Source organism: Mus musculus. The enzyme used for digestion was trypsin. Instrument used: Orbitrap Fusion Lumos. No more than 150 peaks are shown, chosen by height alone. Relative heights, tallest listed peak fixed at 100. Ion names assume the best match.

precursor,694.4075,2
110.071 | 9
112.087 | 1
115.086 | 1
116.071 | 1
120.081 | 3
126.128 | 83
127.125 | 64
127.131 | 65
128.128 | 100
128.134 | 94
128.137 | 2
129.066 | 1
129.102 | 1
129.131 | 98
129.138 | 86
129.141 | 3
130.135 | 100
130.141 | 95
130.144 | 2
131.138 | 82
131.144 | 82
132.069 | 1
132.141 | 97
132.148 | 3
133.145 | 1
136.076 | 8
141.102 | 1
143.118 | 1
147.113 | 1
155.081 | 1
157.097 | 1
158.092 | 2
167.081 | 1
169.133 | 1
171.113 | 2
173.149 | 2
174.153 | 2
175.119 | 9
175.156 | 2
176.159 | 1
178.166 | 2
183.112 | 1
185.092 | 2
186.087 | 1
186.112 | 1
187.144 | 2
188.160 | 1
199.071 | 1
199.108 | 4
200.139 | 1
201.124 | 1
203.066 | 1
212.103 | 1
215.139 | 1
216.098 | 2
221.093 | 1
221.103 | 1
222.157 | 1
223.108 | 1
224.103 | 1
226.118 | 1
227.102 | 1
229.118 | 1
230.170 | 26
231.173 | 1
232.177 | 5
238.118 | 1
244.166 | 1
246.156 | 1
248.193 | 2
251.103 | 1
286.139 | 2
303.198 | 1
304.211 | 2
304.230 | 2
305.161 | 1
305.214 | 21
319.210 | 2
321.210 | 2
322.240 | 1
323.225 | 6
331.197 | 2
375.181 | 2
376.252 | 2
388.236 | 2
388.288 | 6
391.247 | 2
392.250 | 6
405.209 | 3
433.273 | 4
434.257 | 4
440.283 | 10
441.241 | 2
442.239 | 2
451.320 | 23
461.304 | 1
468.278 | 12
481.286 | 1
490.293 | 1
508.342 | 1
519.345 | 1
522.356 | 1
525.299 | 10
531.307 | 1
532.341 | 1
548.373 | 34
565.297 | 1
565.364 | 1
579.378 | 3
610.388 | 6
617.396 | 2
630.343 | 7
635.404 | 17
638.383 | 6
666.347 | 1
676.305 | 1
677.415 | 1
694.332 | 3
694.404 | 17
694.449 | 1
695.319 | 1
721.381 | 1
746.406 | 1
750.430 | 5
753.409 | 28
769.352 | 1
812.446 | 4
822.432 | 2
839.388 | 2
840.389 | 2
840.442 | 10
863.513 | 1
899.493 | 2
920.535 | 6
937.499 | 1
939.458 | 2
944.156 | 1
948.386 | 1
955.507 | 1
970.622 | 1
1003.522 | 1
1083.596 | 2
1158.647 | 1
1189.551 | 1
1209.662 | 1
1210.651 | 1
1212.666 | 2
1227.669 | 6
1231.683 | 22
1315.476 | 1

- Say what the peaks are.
  451.32 y1 +K(tmtpro), 548.37 y2 +P, 635.40 y3 +S, 750.43 y4 +D, 863.51 y5 +L, 920.54 y6 +G, 468.28 b1 +(tmtpro)-Y, 525.30 b2 +G, 638.38 b3 +L, 753.41 b4 +D, 840.44 b5 +S, 937.50 b6 +P, 617.40 y3-H2O, 822.43 b5-H2O, 440.28 a1, 610.39 a3, 812.45 a5, 694.40 p++, 143.12 int. GL-CO, 157.10 int. SP-CO, 167.08 int. SP-H2O, 171.11 int. GL, 185.09 int. SP, 201.12 int. LD-CO, 203.07 int. DS, 229.12 int. LD, 286.14 int. GLD, 136.08 Y immonium, 305.21 intact tag, 126.13 reporter, 127.13 reporter, 127.13 reporter, 128.13 reporter, 128.13 reporter, 128.14 reporter, 129.13 reporter, 129.14 reporter, 129.14 reporter, 130.14 reporter, 130.14 reporter, 130.14 reporter, 131.14 reporter, 131.14 reporter, 132.14 reporter, 132.15 reporter, 133.15 reporter

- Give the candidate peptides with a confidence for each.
  (tmtpro)-YGLDSPK(tmtpro) 99%

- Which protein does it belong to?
  E3 ubiquitin-protein ligase RNF130 (Rnf130, Q8VEM1), residues 61 to 67.

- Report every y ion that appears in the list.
  y1, y2, y3, y4, y5 and y6.